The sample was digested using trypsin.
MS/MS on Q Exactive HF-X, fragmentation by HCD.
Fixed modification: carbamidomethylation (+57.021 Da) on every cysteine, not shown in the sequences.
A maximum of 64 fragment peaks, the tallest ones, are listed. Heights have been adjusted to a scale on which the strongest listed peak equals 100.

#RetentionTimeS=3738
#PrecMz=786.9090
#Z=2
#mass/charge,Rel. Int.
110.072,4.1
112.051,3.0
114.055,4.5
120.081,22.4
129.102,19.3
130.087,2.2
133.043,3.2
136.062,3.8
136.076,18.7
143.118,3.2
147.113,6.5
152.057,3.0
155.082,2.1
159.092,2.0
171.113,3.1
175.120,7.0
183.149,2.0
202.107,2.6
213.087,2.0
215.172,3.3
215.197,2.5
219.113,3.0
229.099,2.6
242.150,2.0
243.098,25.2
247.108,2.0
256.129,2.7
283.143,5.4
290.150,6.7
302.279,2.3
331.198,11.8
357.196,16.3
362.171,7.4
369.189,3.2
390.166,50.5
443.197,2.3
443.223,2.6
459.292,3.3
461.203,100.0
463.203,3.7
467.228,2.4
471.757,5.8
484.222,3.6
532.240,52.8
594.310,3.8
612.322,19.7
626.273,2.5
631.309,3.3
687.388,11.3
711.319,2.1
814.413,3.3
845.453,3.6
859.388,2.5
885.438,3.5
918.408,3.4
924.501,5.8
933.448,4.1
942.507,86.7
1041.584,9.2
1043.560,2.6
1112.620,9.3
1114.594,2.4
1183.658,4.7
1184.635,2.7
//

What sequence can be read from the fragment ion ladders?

Converting the precursor at m/z 786.9090 (2+) to neutral mass gives 1571.803 Da.

y-ion series, C-terminus onward, starting at 19.018 (water plus a proton):
y1 147.113: +128.095 = K
y3 331.198: +184.085 = a gap that may be P + S (this step gives no order)
y4 459.292: +128.094 = K
y6 687.388: +228.096 = a gap that may be D + L/I, or E + V, or M + P, or N + N (this step gives no order)
y8 845.453: +158.065 = a gap that may be A + S, or G + T (this step gives no order)
y9 942.507: +97.054 = P
y10 1041.584: +99.077 = V
y11 1112.620: +71.036 = A
y12 1183.658: +71.038 = A
Beyond the last y ion, up to the whole peptide (MH+): 389.15 = a stretch of undetermined residues

Beginning at a proton (1.007), read the b ions from the N-terminus:
b1 114.055: +113.048 = A with the terminal +42.01
b2 243.098: +129.043 = E
b3 390.166: +147.068 = F
b4 461.203: +71.037 = A
b5 532.240: +71.037 = A
b6 631.309: +99.069 = V

From these steps alone: (ac)-AEFAAVP<gap 158.065><gap 228.096>K<gap 184.085>K.

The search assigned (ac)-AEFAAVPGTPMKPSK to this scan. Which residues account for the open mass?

Gap 158.065 -> GT (158.069)
Gap 228.096 -> PM (228.093)
Gap 184.085 -> PS (184.085)
Peptide mass: 1571.802 Da (calculated).

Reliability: secure, 99%
Peak annotations: 147.113 y(1); 331.198 y(3); 459.292 y(4); 687.388 y(6); 845.453 y(8); 942.507 y(9); 471.757 y(9)++; 1041.584 y(10); 1112.620 y(11); 1183.658 y(12); 114.055 b(1); 243.098 b(2); 390.166 b(3); 461.203 b(4); 532.240 b(5); 631.309 b(6); 129.102 y(1)-H2O; 130.087 y(1)-NH3; 924.501 y(9)-H2O; 443.197 b(4)-H2O; 362.171 a(3); 143.118 AV-CO internal; 155.082 PG internal; 171.113 AV internal; 219.113 FA internal; 229.099 PM internal; 242.150 AAV internal; 256.129 PGT internal; 290.150 FAA internal; 357.196 PMK internal; 484.222 PGTPM internal; 612.322 PGTPMK internal; 120.081 F immonium